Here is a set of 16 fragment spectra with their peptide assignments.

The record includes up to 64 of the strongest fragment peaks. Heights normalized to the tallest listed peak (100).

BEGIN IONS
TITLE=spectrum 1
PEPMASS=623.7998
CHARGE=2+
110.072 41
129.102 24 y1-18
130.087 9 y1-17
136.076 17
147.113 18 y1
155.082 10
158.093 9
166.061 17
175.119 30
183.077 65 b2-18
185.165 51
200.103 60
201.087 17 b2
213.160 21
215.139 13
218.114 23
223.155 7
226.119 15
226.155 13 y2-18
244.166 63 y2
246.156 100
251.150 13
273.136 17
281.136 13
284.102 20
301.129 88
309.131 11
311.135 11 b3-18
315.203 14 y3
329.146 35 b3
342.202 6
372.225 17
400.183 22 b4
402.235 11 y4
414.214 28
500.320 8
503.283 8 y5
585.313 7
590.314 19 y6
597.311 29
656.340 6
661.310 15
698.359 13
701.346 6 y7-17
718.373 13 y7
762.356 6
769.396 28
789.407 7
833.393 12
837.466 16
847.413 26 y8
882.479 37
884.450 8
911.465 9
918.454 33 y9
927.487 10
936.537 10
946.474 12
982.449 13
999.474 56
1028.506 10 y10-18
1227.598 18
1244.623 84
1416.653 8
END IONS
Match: (+42.01)-SAQAEQSTSAPK
Certainty: 99%
Monoisotopic mass: 1245.5837 Da
Mass error: +1.1 ppm
Bonds covered: 10 of 11
Neutral mass: 1245.585 Da
Residues the ladder does not order: S1-A2

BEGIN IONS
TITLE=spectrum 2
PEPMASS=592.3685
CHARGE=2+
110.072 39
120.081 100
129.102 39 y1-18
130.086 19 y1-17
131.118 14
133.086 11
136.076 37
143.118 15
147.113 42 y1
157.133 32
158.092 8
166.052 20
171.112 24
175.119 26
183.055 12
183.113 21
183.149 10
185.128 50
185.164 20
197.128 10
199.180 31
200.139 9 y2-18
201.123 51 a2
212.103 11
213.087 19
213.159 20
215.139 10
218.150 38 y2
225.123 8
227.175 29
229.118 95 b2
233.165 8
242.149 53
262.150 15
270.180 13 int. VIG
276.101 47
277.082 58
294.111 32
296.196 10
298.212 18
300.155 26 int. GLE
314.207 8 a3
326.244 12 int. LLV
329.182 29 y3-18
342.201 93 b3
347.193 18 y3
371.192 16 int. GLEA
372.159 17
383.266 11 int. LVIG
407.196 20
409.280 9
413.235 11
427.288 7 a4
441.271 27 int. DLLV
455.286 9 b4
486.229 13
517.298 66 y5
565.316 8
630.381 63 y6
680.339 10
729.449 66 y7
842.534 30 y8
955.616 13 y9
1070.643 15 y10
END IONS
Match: IDLLVIGLEAK
Certainty: 99%
Monoisotopic mass: 1182.7224 Da
Mass error: +0.1 ppm
Bonds covered: 9 of 10
Neutral mass: 1182.722 Da
Residues the ladder does not order: G7-L8

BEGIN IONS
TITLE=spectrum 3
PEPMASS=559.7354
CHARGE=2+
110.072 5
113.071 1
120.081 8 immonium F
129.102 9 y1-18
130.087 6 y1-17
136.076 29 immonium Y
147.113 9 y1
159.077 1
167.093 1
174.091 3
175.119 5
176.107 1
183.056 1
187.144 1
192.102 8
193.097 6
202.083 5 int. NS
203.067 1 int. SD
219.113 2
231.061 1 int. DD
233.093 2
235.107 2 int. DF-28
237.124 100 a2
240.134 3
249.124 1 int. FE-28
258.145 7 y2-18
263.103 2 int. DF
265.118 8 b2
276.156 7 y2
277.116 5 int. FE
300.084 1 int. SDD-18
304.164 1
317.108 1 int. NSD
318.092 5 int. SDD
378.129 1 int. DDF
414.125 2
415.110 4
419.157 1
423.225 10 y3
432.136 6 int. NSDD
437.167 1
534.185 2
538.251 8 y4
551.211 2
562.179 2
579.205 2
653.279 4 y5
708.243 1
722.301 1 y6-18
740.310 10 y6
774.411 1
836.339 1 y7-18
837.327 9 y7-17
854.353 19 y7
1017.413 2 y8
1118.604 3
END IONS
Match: TYNSDDFEK
Certainty: 99%
Monoisotopic mass: 1117.4564 Da
Mass error: -0.1 ppm
Bonds covered: 8 of 8
Neutral mass: 1117.456 Da
Residues the ladder does not order: none

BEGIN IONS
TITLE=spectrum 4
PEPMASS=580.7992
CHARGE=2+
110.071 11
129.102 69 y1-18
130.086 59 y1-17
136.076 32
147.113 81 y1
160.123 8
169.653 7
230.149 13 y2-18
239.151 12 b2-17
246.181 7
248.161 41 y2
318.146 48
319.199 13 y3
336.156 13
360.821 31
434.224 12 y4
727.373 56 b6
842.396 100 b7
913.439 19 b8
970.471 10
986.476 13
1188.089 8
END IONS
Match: VRQEVDDATK
Certainty: 90%
Monoisotopic mass: 1159.5833 Da
Mass error: +0.5 ppm
Bonds covered: 4 of 9
Neutral mass: 1159.584 Da
Residues the ladder does not order: V1-D6

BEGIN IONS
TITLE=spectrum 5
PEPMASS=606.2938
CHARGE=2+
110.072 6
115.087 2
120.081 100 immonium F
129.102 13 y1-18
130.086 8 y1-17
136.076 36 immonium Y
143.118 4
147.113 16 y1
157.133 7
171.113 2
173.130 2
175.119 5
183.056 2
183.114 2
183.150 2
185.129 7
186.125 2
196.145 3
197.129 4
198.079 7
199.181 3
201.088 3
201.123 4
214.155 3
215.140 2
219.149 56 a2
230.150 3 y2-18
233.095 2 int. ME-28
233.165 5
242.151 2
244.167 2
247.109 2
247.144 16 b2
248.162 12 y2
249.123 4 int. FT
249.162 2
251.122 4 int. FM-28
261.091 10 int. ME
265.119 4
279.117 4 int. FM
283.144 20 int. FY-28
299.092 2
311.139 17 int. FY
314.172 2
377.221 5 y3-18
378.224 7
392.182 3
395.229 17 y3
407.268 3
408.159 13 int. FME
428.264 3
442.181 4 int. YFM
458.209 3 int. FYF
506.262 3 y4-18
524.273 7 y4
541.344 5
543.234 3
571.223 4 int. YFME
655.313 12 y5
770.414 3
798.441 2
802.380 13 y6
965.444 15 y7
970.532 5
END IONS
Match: VFYFMEFTK
Certainty: 99%
Monoisotopic mass: 1210.5733 Da
Mass error: -0.2 ppm
Bonds covered: 7 of 8
Neutral mass: 1210.573 Da
Residues the ladder does not order: V1-F2

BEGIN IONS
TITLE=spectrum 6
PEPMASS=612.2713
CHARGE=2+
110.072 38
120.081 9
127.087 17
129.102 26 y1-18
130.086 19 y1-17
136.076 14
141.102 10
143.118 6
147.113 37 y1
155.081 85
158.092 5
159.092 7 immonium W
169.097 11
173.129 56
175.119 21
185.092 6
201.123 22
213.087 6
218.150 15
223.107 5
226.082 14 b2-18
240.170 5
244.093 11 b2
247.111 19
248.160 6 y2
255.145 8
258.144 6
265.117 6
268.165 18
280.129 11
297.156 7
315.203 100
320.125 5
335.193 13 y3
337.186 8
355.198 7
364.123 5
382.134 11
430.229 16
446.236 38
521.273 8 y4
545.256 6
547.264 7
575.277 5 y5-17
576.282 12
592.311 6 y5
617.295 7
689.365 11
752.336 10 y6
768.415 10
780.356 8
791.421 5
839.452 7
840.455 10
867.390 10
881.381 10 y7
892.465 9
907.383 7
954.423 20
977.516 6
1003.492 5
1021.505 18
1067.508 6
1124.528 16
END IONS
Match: ENVEC(+57.02)AWSTK
Certainty: 99%
Monoisotopic mass: 1222.5288 Da
Mass error: -0.6 ppm
Bonds covered: 8 of 9
Neutral mass: 1222.528 Da
Residues the ladder does not order: E1-N2

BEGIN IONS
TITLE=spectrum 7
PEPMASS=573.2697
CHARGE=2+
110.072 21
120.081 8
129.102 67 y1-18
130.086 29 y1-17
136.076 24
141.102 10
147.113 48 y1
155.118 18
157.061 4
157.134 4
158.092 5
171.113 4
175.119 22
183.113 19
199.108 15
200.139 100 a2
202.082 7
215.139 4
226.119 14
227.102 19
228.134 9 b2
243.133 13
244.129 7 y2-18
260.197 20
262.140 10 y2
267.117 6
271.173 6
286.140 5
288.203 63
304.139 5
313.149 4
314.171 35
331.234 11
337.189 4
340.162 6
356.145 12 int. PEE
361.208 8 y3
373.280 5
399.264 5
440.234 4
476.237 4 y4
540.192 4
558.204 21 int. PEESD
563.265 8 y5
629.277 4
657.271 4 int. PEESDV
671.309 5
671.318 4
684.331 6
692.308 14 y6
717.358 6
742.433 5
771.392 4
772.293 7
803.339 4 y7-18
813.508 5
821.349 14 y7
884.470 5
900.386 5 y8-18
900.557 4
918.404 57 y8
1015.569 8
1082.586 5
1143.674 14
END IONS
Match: NIPEESDVDK
Certainty: 99%
Monoisotopic mass: 1144.5248 Da
Mass error: +0.0 ppm
Bonds covered: 8 of 9
Neutral mass: 1144.525 Da
Residues the ladder does not order: N1-I2

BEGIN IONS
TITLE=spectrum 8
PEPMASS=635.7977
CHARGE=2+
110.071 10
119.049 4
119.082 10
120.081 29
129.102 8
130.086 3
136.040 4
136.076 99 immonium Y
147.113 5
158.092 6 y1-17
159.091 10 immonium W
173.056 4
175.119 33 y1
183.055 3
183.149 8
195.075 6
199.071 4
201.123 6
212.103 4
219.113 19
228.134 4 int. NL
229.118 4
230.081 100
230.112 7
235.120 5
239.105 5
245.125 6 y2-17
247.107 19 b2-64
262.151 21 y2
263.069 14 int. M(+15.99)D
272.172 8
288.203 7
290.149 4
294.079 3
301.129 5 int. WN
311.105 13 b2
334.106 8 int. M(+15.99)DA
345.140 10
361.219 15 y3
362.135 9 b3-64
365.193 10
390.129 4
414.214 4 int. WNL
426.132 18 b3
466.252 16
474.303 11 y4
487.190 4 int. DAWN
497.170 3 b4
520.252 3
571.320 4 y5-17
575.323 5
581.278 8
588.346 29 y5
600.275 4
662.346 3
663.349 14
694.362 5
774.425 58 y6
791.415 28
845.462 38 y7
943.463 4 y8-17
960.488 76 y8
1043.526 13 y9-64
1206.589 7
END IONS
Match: YM(+15.99)DAWNLVSR
Certainty: 99%
Monoisotopic mass: 1269.5812 Da
Mass error: -0.3 ppm
Bonds covered: 8 of 9
Neutral mass: 1269.581 Da
Residues the ladder does not order: Y1-M2

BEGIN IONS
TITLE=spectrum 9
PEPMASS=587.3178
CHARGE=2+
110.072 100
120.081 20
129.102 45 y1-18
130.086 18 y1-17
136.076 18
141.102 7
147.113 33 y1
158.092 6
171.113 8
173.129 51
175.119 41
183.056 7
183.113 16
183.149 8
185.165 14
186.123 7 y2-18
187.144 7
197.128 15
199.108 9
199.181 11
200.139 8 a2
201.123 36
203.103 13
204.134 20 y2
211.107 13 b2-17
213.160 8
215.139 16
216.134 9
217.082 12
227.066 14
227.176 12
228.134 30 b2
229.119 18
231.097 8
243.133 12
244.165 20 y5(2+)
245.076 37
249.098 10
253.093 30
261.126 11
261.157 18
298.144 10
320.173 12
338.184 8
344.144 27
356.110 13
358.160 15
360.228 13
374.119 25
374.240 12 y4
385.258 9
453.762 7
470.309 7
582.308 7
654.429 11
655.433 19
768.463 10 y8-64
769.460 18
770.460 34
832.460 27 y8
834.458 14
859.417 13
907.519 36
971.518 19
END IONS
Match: LNNPTM(+15.99)IGIGK
Certainty: 99%
Monoisotopic mass: 1172.6223 Da
Mass error: -1.1 ppm
Bonds covered: 6 of 10
Neutral mass: 1172.621 Da
Residues the ladder does not order: L1-N2, P4-M6, G8-I9

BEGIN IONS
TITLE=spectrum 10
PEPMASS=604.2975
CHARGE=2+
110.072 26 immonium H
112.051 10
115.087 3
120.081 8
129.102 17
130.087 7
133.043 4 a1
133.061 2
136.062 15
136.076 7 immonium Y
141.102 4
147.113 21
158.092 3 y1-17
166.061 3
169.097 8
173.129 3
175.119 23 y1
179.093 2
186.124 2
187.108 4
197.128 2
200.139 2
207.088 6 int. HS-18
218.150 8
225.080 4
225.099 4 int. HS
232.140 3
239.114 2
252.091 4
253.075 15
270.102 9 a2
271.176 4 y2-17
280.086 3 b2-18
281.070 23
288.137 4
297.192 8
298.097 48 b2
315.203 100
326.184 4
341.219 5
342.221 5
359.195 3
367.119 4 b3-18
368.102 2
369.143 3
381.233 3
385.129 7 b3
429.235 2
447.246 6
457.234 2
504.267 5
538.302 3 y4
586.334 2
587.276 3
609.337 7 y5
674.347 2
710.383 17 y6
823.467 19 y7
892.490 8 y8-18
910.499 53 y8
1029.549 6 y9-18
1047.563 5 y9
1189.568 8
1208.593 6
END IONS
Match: C(+57.02)HSLTASYIR
Certainty: 99%
Monoisotopic mass: 1206.5815 Da
Mass error: -0.9 ppm
Bonds covered: 7 of 9
Neutral mass: 1206.580 Da
Residues the ladder does not order: S7-I9

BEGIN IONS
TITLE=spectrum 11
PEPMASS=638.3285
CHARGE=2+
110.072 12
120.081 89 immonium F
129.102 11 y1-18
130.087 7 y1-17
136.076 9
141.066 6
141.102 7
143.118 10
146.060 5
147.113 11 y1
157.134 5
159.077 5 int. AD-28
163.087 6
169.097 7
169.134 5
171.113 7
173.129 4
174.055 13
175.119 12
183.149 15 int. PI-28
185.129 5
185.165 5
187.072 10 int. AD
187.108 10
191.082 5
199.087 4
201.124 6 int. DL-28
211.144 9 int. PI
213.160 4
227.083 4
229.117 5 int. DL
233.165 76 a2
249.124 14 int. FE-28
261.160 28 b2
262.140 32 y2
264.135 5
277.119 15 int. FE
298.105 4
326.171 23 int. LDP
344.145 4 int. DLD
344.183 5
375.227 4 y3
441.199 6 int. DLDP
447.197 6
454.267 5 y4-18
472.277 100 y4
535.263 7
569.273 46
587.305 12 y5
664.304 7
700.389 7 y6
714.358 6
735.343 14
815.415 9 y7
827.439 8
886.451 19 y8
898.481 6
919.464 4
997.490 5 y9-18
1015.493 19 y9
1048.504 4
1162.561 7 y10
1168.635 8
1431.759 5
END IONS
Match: IFEADLDPIDK
Certainty: 99%
Monoisotopic mass: 1274.6394 Da
Mass error: +2.4 ppm
Bonds covered: 10 of 10
Neutral mass: 1274.642 Da
Residues the ladder does not order: none

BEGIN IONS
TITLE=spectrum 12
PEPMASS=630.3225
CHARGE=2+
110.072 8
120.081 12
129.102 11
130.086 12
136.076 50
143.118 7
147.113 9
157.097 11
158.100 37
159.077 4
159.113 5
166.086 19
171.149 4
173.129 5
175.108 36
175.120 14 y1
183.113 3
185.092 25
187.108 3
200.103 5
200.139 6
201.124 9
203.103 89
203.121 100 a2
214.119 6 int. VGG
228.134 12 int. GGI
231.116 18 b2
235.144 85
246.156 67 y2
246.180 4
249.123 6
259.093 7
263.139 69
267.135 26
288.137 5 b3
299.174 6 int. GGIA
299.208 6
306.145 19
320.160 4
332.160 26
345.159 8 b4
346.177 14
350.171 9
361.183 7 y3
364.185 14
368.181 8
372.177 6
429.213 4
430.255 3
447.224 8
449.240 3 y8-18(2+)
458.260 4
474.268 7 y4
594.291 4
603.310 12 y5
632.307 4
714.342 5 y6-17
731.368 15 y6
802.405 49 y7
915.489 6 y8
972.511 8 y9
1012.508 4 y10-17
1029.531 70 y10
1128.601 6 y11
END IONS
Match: MVGGIAQEIDAR
Certainty: 99%
Monoisotopic mass: 1258.6340 Da
Mass error: -2.8 ppm
Bonds covered: 11 of 11
Neutral mass: 1258.630 Da
Residues the ladder does not order: none

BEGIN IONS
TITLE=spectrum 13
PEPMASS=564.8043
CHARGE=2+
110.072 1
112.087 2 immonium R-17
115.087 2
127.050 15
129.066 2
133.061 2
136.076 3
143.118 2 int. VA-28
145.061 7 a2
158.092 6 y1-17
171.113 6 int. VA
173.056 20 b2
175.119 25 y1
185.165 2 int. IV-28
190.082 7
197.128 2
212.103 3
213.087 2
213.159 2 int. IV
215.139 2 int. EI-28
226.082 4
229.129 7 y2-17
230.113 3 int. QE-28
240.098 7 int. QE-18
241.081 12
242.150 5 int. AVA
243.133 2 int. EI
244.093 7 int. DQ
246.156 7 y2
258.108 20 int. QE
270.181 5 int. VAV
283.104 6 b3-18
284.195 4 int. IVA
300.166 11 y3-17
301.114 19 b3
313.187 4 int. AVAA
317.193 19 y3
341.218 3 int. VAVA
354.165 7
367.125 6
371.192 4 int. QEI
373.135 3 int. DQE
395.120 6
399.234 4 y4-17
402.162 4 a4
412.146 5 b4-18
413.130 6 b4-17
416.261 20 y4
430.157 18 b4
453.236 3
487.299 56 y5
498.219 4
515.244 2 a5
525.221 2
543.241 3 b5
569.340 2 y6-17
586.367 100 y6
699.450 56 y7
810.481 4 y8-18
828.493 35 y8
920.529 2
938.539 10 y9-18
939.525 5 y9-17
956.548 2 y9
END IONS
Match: GDQEIVAVAAR
Certainty: 99%
Monoisotopic mass: 1127.5935 Da
Mass error: +0.5 ppm
Bonds covered: 9 of 10
Neutral mass: 1127.594 Da
Residues the ladder does not order: G1-D2

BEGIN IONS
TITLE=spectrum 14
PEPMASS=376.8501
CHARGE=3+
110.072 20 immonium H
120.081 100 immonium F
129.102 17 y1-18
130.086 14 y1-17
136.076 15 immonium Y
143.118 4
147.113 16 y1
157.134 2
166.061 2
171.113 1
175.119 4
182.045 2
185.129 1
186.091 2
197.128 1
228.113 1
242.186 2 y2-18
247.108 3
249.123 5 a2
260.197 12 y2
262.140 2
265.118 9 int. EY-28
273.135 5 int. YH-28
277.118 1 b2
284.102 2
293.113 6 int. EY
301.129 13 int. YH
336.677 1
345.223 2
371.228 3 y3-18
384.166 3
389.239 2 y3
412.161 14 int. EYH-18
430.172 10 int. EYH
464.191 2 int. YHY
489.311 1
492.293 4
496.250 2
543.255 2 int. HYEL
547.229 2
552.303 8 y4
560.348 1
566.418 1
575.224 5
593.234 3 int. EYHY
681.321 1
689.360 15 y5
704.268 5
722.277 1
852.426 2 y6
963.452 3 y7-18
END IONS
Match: FEYHYELK
Certainty: 99%
Monoisotopic mass: 1127.5288 Da
Mass error: -0.3 ppm
Bonds covered: 6 of 7
Neutral mass: 1127.528 Da
Residues the ladder does not order: F1-E2

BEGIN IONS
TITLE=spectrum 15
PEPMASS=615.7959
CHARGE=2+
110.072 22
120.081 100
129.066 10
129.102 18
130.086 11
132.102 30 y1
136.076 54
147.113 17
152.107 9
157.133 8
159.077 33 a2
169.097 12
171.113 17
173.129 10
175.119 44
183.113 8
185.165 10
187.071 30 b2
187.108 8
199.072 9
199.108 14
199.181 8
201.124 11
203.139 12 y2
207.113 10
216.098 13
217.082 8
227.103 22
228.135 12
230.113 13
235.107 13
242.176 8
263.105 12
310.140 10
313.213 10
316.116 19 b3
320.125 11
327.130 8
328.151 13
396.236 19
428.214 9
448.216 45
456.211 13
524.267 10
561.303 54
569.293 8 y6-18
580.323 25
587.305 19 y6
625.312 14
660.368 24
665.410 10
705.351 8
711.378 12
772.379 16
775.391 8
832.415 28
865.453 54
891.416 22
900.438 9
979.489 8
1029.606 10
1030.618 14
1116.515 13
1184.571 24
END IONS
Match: DAESQLPETGAL
Certainty: 90%
Monoisotopic mass: 1229.5776 Da
Mass error: -0.3 ppm
Bonds covered: 5 of 11
Neutral mass: 1229.577 Da
Residues the ladder does not order: D1-A2, S4-L6, P7-G10

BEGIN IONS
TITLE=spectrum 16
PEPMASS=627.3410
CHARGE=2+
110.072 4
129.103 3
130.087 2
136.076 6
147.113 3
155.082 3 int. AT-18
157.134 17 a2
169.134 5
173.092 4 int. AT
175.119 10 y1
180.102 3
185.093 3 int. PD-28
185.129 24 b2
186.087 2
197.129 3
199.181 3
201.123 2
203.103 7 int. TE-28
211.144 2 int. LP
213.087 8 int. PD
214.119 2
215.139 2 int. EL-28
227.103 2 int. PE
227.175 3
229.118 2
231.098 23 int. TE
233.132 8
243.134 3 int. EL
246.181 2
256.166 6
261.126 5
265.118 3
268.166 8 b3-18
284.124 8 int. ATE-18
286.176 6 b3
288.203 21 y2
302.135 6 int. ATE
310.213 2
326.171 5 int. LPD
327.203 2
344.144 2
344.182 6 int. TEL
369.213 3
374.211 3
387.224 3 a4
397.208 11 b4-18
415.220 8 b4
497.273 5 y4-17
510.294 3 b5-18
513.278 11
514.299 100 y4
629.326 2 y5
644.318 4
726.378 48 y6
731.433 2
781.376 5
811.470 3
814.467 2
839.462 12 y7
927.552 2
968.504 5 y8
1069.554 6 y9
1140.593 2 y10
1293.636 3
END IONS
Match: LATELPDPELR
Certainty: 99%
Monoisotopic mass: 1252.6663 Da
Mass error: +0.9 ppm
Bonds covered: 9 of 10
Neutral mass: 1252.667 Da
Residues the ladder does not order: P8-E9

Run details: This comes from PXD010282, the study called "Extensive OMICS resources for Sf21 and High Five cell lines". The study's record names Spodoptera frugiperda and Trichoplusia ni. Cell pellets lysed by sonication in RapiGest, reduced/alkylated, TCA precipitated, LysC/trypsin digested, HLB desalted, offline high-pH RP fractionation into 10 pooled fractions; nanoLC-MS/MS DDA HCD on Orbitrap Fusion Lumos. Protease for the digest: trypsin. Fragment m/z values are singly charged equivalents where a charge could be assigned, and as recorded otherwise.